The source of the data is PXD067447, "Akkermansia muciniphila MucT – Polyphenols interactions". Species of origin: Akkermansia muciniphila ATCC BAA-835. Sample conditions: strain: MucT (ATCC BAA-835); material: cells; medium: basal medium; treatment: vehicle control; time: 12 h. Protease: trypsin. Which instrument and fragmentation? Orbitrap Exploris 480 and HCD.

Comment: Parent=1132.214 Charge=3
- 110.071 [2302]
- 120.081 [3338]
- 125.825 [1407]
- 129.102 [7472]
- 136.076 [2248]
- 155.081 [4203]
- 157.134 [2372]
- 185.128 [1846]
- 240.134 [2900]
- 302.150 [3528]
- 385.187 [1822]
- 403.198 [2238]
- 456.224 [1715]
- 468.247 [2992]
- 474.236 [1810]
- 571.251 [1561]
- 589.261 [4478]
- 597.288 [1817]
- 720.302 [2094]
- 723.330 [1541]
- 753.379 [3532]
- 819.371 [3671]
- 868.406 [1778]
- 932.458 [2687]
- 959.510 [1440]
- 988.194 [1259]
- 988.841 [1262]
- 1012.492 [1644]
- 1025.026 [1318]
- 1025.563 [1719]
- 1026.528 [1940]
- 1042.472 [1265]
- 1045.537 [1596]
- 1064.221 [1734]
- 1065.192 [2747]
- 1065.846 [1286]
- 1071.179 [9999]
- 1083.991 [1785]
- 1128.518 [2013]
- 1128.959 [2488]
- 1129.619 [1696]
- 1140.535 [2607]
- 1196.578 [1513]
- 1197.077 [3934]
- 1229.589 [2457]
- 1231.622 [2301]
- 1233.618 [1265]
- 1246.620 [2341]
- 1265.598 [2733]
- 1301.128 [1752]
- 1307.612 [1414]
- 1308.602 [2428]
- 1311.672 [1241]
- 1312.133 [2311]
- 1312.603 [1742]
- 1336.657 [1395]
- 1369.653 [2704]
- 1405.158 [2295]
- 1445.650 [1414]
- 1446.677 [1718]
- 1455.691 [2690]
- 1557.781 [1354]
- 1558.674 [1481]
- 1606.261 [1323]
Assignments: 120.081 imm. F, 136.076 imm. Y, 157.134 a2, 185.128 b2, 468.247 y4, 597.288 y5, 753.379 y7, 868.406 y8, 1196.578 y21++, 1197.077 y21++ isotope, 1446.677 y26-NH3++, 1455.691 b27-NH3++
What it could be:
- IAPGFTADMVLLDDDFNTCKVFIDGVEKYSA (0.60)